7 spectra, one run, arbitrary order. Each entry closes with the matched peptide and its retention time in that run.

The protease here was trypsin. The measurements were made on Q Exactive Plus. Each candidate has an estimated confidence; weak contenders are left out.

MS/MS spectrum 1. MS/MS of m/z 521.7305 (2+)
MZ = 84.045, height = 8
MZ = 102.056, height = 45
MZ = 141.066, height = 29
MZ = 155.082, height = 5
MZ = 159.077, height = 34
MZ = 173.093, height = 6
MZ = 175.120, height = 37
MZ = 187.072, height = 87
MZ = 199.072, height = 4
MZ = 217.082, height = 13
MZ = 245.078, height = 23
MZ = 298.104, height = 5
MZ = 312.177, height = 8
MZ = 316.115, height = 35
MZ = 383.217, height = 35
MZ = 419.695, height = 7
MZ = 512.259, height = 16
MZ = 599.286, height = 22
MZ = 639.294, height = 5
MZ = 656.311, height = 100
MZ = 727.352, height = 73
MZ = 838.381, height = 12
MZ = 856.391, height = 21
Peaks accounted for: 175.120 = y1, 312.177 = y2, 383.217 = y3, 512.259 = y4, 599.286 = y5, 656.311 = y6, 727.352 = y7, 856.391 = y8, 187.072 = b2, 316.115 = b3, 639.294 = y6-NH3, 838.381 = y8-H2O, 419.695 = y8-H2O++, 298.104 = b3-H2O, 159.077 = a2, 199.072 = internal SE-H2O, 217.082 = internal SE, 245.078 = internal DE, 84.045 = imm. E-H2O, 102.056 = imm. E
Proposed peptide: ADEAGSEAHR (almost certain)
Eluted at 21.5 min

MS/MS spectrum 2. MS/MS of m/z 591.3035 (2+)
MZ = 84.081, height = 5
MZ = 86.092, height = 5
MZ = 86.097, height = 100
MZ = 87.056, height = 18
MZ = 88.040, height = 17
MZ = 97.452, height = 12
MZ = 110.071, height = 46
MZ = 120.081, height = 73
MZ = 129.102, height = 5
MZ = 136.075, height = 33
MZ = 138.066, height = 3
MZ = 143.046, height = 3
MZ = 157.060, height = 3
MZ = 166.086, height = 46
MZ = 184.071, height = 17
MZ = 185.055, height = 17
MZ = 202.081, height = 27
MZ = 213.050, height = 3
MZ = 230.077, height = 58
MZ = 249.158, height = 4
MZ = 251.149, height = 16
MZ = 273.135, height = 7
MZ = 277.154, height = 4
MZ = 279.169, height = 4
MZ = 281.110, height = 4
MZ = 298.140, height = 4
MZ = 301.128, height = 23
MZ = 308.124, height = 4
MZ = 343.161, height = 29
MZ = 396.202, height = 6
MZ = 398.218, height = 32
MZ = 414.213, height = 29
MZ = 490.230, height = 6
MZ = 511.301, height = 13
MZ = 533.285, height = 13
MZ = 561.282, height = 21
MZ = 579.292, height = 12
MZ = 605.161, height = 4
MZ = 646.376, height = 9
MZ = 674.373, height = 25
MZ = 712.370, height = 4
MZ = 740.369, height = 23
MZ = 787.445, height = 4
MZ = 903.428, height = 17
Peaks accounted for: 166.086 = y1, 279.169 = y2, 579.292 = y4, 230.077 = b2, 343.161 = b3, 490.230 = b4, 740.369 = b6, 903.428 = b7, 561.282 = y4-H2O, 213.050 = b2-NH3, 87.056 = a1, 202.081 = a2, 249.158 = internal YI-CO, 251.149 = internal LH, 273.135 = internal HY-CO, 277.154 = internal YI, 301.128 = internal HY, 398.218 = internal FLH, 414.213 = internal LHY, 511.301 = internal LFLH, 86.097 = imm. L/I, 88.040 = imm. D, 110.071 = imm. H, 120.081 = imm. F, 136.075 = imm. Y
Proposed peptide: NDLFLHYIF (almost certain)
Eluted at 156.9 min

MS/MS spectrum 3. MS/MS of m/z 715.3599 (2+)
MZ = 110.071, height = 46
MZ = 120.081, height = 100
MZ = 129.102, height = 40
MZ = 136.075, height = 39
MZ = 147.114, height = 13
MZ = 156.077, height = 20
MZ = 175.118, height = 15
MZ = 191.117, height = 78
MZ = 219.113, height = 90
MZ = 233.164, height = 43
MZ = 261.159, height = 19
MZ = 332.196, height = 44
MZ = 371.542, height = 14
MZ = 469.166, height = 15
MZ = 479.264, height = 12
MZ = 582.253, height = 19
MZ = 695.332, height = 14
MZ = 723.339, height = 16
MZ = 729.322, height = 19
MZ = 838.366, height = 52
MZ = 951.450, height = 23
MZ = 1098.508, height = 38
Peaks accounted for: 156.077 = y1, 723.339 = y6, 838.366 = y7, 951.450 = y8, 219.113 = b2, 332.196 = b3, 479.264 = b4, 191.117 = a2, 233.164 = internal FI-CO, 261.159 = internal FI, 469.166 = internal DESH, 110.071 = imm. H, 120.081 = imm. F
Proposed peptide: AFIFIDESHITH (almost certain)
Eluted at 110.5 min

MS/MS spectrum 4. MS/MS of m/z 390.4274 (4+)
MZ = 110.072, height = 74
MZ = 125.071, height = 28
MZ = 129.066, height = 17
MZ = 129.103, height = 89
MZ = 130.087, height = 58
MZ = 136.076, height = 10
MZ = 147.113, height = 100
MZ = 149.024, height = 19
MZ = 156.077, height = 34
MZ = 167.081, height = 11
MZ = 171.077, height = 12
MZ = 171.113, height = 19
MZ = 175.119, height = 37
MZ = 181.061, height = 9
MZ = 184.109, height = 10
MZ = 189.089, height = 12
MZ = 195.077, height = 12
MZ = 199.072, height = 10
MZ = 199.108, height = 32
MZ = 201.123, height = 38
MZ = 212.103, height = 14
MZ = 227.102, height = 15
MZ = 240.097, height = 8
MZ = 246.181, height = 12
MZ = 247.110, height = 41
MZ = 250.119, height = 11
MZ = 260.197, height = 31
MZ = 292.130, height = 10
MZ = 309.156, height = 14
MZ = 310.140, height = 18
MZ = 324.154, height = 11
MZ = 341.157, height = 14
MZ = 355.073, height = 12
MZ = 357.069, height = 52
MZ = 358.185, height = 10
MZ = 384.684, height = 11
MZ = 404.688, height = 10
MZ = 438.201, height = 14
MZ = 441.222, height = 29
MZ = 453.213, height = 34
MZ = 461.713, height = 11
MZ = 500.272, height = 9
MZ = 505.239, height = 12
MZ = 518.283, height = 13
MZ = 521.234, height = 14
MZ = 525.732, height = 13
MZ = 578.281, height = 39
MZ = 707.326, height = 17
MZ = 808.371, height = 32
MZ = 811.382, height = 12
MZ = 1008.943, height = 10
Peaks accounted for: 156.077 = y1, 441.222 = y3, 578.281 = y4, 707.326 = y5, 808.371 = y6, 404.688 = y6++, 453.213 = y7++, 212.103 = b2, 309.156 = b3, 438.201 = b4, 195.077 = b2-NH3, 292.130 = b3-NH3, 521.234 = b5-H2O, 184.109 = a2, 324.154 = internal PPE, 110.072 = imm. H
Proposed peptide: NPPETDPTEHREH (almost certain)
Eluted at 24.0 min

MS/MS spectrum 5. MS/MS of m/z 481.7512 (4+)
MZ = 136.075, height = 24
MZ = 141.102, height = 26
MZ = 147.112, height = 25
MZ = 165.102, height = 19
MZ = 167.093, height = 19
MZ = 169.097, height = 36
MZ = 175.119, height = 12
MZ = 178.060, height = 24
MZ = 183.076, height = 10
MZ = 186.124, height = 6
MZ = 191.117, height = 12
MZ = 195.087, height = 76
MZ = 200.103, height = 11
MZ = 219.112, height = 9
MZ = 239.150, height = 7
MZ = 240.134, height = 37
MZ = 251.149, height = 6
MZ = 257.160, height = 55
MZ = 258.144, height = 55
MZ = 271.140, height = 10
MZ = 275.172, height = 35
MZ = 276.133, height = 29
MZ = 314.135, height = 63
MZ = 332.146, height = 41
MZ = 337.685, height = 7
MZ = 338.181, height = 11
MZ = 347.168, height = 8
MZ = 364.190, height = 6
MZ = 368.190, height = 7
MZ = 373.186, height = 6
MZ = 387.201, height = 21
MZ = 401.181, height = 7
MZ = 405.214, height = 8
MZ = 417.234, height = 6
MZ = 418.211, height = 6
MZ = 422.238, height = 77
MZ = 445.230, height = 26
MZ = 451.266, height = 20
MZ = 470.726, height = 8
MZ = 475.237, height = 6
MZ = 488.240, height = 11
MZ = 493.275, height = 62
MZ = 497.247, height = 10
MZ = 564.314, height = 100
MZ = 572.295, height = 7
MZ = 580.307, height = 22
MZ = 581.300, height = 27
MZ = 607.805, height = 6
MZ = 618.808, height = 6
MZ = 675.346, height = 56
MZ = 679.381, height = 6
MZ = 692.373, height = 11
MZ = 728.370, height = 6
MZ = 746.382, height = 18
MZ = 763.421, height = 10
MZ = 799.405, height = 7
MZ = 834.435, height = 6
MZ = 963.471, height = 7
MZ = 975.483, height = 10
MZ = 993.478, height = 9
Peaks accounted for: 147.112 = y1, 275.172 = y2, 422.238 = y3, 493.275 = y4, 564.314 = y5, 692.373 = y6, 834.435 = y8, 195.087 = b2, 332.146 = b3, 445.230 = b4, 373.186 = b7++, 993.478 = b9, 497.247 = b9++, 364.190 = b10+++, 581.300 = b11++, 257.160 = y2-H2O, 258.144 = y2-NH3, 405.214 = y3-NH3, 675.346 = y6-NH3, 338.181 = y6-NH3++, 746.382 = y7-NH3, 314.135 = b3-H2O, 975.483 = b9-H2O, 488.240 = b9-H2O++, 572.295 = b11-H2O++, 607.805 = b12-H2O++, 167.093 = a2, 417.234 = a4, 141.102 = internal PA-CO, 169.097 = internal PA, 186.124 = internal GK, 191.117 = internal AF-CO, 200.103 = internal AQ, 219.112 = internal AF, 240.134 = internal PAA, 251.149 = internal HL, 271.140 = internal AAQ, 276.133 = internal FQ, 347.168 = internal AFQ, 368.190 = internal PAAQ, 418.211 = internal QAAF
Proposed peptide: GHHLGKDFTPAAQAAFQK (almost certain)
Eluted at 66.9 min

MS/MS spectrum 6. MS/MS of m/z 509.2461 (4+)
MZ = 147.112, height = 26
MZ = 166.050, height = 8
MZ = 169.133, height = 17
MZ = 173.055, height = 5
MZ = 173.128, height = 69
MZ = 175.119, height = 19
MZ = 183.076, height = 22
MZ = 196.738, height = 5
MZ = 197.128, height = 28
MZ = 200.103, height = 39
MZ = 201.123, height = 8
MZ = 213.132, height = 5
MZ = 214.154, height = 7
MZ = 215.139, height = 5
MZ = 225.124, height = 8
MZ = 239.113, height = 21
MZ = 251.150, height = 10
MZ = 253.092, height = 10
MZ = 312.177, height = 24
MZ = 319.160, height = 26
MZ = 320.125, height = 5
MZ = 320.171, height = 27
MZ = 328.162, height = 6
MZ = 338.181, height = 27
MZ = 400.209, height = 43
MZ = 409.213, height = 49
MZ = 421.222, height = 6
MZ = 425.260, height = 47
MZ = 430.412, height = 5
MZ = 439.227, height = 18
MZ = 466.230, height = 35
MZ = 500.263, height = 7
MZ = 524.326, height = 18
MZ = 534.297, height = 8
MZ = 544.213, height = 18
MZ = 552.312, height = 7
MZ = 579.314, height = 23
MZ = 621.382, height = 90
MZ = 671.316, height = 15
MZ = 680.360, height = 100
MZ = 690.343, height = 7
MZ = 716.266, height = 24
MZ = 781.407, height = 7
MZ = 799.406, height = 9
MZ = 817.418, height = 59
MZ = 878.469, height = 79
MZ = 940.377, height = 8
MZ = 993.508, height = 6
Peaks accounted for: 175.119 = y1, 312.177 = y2, 425.260 = y3, 213.132 = y3++, 524.326 = y4, 621.382 = y5, 781.407 = y6, 878.469 = y7, 200.103 = b2, 328.162 = b3, 183.076 = b2-NH3
Proposed peptide: AQQLGDGSFHDPC(+57.02)PVIHR (almost certain)
Eluted at 70.6 min

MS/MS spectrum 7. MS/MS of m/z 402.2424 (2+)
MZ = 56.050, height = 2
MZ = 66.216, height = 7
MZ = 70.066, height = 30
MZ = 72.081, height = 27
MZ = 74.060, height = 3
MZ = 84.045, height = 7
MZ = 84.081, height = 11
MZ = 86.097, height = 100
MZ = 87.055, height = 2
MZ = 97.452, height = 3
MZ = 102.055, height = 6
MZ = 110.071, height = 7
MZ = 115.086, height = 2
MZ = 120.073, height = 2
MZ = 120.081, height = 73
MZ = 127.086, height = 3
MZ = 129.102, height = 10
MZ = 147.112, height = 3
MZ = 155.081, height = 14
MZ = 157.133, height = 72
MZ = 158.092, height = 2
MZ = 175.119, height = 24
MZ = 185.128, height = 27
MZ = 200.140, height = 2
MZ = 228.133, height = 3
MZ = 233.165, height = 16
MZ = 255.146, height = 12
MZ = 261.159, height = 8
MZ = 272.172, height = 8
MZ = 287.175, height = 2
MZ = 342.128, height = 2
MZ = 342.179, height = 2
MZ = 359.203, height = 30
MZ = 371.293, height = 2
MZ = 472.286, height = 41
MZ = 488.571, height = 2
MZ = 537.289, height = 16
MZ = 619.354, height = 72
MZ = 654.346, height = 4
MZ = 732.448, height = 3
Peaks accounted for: 175.119 = y1, 272.172 = y2, 359.203 = y3, 472.286 = y4, 619.354 = y5, 732.448 = y6, 185.128 = b2, 158.092 = y1-NH3, 255.146 = y2-NH3, 342.179 = y3-NH3, 228.133 = y4-NH3++, 157.133 = a2, 233.165 = internal LF-CO, 261.159 = internal LF, 70.066 = imm. P, 86.097 = imm. L/I, 120.081 = imm. F
Proposed peptide: ALFLSPR (almost certain)
Eluted at 82.2 min